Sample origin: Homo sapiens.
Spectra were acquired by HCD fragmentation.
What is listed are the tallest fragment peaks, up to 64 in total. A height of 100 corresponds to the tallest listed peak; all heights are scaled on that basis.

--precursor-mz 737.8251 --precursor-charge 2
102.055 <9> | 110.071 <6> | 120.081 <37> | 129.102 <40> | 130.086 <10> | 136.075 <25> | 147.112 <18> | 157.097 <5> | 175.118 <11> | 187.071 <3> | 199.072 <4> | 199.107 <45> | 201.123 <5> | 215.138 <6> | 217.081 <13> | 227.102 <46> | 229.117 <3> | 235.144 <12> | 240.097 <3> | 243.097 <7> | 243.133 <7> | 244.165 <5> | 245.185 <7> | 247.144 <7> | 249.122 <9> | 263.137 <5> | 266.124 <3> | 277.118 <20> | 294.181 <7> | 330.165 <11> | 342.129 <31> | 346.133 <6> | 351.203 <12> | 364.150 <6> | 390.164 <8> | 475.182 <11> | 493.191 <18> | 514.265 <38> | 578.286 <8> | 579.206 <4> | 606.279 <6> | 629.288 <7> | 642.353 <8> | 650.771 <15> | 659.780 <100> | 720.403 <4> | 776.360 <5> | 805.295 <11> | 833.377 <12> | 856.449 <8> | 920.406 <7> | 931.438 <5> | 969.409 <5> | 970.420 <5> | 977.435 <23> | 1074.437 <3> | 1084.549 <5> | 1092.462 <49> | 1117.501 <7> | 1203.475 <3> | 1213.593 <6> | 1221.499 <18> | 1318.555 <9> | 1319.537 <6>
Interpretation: GVPEDGSGFDYGFK (confident)
Modifications: none
Chemical formula: C67H91N15O23
Calculated mass: 1473.6412 Da
Precursor mass error: -3.8 ppm
Matched intensity: 67%
Bonds covered: 12 of 13
Species: Homo sapiens
Precursor neutral mass: 1473.636 Da
Explained peaks: 102.055 is E immonium, 120.081 is F immonium, 129.102 is a2, 130.086 is y1-NH3, 136.075 is Y immonium, 147.112 is y1, 157.097 is b2, 199.107 is internal-PE-CO, 227.102 is internal-PE, 294.181 is y2, 342.129 is internal-PED, 351.203 is y3, 514.265 is y4, 629.288 is y5, 650.771 is y12-H2O(2+), 659.780 is y12(2+), 776.360 is y6, 833.377 is y7, 920.406 is y8, 977.435 is y9, 1092.462 is y10, 1221.499 is y11, 1318.555 is y12